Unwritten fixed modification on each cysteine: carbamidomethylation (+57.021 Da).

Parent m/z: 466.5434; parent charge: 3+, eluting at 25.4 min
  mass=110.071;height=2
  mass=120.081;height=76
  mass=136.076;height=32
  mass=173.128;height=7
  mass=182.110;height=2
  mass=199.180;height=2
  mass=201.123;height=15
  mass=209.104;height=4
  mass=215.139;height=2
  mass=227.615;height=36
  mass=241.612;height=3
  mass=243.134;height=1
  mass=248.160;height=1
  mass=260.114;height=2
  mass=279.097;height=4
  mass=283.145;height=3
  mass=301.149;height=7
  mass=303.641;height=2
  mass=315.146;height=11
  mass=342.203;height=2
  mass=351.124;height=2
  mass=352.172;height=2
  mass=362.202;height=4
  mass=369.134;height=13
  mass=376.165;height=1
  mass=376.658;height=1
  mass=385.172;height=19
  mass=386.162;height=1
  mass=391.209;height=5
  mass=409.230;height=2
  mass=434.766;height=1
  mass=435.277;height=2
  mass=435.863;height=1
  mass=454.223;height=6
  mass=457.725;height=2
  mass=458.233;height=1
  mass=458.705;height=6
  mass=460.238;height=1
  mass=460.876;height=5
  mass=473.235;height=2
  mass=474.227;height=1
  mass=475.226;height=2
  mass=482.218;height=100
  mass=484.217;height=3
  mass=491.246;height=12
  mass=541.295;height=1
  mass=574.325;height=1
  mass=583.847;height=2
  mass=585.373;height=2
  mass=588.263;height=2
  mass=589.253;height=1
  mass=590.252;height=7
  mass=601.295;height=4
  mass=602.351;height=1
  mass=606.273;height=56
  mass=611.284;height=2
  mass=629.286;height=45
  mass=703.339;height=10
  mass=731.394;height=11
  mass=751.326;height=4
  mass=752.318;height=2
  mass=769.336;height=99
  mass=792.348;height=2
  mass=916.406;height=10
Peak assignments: y2 (248.160) | y3 (362.202) | y4 (491.246) | y5 (606.273) | y5 2+ (303.641) | y6 (769.336) | y6 2+ (385.172) | y7 (916.406) | y7 2+ (458.705) | b2 (209.104) | b3 (369.134) | b4 (482.218) | b4 2+ (241.612) | b5 (629.286) | b5 2+ (315.146) | b6 (792.348) | y4-H2O (473.235) | y5-H2O (588.263) | y6-H2O (751.326) | y6-H2O 2+ (376.165) | y6-NH3 2+ (376.658) | b3-H2O (351.124) | a4 (454.223) | a5 (601.295) | internal-YD (279.097) | Imm-H (110.071) | Imm-F (120.081) | Imm-Y (136.076)
Proposed peptide: HACIFYDENTK
Chance of being right: 99%
Explained intensity: 78%
Bonds covered: 8 of 10
Precursor neutral mass: 1396.608 Da
Stretches of unproven order: H1-A2, T10-K11

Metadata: Fragmentation used: HCD. The sample consists of synthetic peptides.